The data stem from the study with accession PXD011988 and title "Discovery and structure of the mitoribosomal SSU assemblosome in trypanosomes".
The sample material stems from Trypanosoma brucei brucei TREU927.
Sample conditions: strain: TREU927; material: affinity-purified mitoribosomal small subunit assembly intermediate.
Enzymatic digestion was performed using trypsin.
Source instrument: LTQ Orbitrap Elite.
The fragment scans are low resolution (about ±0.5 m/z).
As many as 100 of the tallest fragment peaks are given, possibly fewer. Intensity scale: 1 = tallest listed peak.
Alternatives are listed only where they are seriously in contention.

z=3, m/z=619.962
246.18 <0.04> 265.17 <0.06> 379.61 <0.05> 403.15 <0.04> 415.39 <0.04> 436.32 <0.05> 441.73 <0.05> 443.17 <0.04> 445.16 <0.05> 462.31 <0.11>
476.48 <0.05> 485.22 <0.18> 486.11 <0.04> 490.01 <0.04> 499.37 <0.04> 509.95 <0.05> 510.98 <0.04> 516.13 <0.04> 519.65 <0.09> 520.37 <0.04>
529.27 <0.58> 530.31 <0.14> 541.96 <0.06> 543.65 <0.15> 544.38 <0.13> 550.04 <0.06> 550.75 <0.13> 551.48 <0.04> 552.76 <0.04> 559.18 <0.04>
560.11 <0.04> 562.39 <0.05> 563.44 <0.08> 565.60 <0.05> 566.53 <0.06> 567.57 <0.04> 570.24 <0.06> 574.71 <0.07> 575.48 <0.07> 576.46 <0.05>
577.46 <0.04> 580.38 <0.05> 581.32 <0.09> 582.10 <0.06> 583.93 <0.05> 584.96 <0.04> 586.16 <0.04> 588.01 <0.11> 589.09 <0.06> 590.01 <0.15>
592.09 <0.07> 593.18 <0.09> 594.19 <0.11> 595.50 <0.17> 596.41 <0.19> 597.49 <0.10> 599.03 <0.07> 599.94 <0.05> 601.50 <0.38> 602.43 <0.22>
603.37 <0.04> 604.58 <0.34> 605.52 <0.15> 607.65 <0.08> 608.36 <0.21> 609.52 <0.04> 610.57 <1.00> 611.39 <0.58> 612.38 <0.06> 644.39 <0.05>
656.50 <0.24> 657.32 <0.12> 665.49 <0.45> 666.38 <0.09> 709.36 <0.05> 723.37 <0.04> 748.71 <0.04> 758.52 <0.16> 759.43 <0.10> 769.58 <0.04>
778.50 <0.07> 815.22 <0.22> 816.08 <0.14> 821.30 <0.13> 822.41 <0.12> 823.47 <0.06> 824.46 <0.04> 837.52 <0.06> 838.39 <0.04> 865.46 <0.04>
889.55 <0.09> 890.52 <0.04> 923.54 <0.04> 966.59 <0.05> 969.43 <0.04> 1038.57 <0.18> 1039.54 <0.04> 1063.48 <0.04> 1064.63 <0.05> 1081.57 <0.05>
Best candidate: SPC[Carbamidomethyl]HVQLFMTQPQER (0.99)
Modifications: carbamidomethylation on C3
Formula: C79H124N24O24S2
Theoretical neutral mass: 1856.8662 Da
Bonds covered: 6 of 14
Order not shown by the fragments: S1-V5, L7-F8, P12-R15
Marked peaks: b8 2+ = 485.22; y4 = 529.27; y4 isotope = 530.31; b9 2+ = 550.75; b5 = 581.32; b10 2+ = 601.50; b11-H2O 2+ = 656.50; b11 2+ = 665.49; b6 = 709.36; y6 = 758.52; y6 isotope = 759.43; y7 = 889.55; y7 isotope = 890.52; b8 = 969.43